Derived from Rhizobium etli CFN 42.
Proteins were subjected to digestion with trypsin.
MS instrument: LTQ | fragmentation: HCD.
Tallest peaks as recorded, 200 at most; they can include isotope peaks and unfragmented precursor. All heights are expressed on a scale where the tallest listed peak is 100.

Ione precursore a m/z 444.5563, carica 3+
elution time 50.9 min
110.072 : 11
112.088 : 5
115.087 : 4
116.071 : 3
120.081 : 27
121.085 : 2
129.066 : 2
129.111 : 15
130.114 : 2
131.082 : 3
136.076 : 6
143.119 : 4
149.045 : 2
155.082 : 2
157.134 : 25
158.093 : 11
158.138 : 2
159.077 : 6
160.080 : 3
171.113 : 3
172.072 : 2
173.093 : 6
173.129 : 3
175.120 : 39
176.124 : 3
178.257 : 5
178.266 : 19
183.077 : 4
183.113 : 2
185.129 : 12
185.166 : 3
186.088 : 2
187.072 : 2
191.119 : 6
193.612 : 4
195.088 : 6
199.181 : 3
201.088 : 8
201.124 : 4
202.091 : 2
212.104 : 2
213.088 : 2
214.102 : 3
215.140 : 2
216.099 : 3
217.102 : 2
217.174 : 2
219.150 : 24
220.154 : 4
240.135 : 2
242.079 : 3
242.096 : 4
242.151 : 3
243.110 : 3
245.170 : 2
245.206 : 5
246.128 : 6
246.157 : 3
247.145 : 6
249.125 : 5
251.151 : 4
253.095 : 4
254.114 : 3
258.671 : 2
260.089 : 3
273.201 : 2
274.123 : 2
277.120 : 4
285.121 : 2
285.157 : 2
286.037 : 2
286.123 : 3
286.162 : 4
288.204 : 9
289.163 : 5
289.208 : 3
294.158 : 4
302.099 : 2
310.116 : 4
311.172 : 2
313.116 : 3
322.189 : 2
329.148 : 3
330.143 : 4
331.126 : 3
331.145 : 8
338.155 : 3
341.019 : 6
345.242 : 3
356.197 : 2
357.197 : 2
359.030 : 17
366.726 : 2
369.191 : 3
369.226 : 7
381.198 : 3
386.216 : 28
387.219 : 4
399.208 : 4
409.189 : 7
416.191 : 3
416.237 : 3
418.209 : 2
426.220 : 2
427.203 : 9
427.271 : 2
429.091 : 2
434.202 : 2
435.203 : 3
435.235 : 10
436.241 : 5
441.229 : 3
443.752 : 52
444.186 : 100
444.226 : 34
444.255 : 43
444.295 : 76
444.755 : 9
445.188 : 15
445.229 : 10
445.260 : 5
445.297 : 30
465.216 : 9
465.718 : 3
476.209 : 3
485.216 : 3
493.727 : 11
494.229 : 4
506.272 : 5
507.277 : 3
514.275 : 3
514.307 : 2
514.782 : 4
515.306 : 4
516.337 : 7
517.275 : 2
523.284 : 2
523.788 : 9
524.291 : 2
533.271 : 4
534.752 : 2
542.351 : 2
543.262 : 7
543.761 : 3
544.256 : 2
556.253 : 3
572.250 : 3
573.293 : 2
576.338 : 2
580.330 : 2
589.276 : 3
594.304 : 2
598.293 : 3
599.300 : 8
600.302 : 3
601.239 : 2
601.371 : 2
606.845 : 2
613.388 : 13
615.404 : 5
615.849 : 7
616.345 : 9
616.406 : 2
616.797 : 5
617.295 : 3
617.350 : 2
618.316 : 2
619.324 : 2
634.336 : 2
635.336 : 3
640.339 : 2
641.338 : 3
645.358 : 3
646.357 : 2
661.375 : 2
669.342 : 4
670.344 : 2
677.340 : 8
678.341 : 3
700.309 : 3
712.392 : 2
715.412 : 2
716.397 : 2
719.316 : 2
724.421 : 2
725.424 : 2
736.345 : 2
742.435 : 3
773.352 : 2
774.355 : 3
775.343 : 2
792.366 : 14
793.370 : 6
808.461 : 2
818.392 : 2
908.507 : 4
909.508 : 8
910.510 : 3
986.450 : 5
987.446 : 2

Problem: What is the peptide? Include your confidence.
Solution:
- VFVGHDYQPGGR | 99%

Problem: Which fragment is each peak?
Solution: imm H = 110.072; imm R-NH3 = 112.088; imm F = 120.081; imm F iso1 = 121.085; imm Y = 136.076; y1-NH3 = 158.093; y1 = 175.120; y1 iso1 = 176.124; y4++ = 193.612; internal PGG = 212.104; a2 = 219.150; a2 iso1 = 220.154; b2 = 247.145; y5-NH3++ = 249.125; y3 = 289.163; internal VGH = 294.158; internal GHD = 310.116; y4-NH3 = 369.191; y4 = 386.216; y4 iso1 = 387.219; internal FVGH = 441.229; y8++ = 465.216; y8++ iso1 = 465.718; y9-NH3++ = 485.216; y9++ = 493.727; y9++ iso1 = 494.229; y5 = 514.275; y10-NH3++ = 534.752; y10++ = 543.262; y10++ iso1 = 543.761; y11++ = 616.797; y11++ iso1 = 617.295; y6 = 677.340; y6 iso1 = 678.341; y7-H2O = 774.355; y7-NH3 = 775.343; y7 = 792.366; y7 iso1 = 793.370; b7 = 818.392; y9 = 986.450; y9 iso1 = 987.446

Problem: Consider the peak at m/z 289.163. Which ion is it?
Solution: The peak at m/z 289.163 is assigned to y3, which represents the last 3 residues (GGR), charge 1+.

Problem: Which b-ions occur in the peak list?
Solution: b2 and b7.